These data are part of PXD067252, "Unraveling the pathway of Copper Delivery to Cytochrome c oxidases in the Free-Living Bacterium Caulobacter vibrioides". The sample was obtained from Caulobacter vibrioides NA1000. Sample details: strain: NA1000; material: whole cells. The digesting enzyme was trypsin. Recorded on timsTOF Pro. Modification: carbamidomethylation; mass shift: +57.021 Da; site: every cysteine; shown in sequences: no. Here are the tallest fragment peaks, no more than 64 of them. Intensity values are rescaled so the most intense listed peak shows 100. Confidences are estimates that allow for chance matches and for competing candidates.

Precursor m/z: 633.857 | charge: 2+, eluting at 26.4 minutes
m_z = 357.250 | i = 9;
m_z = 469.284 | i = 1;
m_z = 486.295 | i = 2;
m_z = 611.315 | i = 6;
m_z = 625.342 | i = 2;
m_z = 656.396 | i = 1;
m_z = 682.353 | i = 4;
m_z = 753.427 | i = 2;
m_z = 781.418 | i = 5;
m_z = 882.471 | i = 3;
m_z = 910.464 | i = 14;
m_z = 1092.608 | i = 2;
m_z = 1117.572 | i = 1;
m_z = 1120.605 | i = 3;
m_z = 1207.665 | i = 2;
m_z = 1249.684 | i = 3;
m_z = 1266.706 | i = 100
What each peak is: 357.250: y3 +PLK; 486.295: y4 +E; 656.396: y6 +AV; 611.315: b5; 682.353: b6 +A; 781.418: b7 +V; 910.464: b8 +E; 1120.605: b10 +PL; 882.471: y8-H2O; 1092.608: y10-H2O; 753.427: a7; 625.342: precursor-NH3(2+); 1266.706: precursor
Hits:
#1 RPIEDAVEPLK - 99%
Modifications: none; Bonds covered: 5 of 10; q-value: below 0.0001; Protein: ADP-heptose--LPS heptosyltransferase (CCNA_00390, A0A0H3C4G4); Organism: Caulobacter vibrioides; Precursor neutral mass: 1265.699 Da; Order not fixed by the main ion series: R1-D5, P9-L10